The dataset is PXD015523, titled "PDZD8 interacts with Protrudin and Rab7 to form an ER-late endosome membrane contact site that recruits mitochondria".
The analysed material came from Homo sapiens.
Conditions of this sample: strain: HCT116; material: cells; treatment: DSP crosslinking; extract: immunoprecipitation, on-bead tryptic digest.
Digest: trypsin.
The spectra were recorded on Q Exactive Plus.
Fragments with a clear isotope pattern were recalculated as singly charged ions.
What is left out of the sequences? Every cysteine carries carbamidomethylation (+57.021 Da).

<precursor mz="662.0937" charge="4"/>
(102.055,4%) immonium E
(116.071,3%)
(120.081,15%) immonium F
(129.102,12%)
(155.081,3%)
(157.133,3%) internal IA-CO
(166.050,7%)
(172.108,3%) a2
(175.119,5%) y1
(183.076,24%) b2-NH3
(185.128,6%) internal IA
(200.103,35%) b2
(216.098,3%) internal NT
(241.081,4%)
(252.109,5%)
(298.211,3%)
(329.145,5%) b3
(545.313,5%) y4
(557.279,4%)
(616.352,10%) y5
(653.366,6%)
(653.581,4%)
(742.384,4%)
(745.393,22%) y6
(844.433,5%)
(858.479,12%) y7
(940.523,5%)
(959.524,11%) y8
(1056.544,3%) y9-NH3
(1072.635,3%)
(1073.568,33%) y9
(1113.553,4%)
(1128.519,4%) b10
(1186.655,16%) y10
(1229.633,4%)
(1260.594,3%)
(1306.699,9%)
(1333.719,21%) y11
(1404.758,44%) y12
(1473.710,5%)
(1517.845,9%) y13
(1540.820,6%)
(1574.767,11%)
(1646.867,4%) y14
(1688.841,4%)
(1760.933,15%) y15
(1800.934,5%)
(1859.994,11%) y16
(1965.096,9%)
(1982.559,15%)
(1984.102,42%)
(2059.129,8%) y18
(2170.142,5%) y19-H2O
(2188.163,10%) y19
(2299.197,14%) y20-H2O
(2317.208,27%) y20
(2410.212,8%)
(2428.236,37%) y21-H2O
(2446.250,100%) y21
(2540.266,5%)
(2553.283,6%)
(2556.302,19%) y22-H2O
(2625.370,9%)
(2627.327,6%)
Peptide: AQEEEAKVNEIAFINTLEAQNKR (confidence 99%)
Modifications: none; Mass error: +0.0 ppm; Share of listed intensity explained: 72%; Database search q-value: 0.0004; Source protein: S phase cyclin A-associated protein in the endoplasmic reticulum (SCAPER, Q9BY12); Organism: Homo sapiens; Order not shown by the fragments: A1-Q2, A6-K7, Q20-K22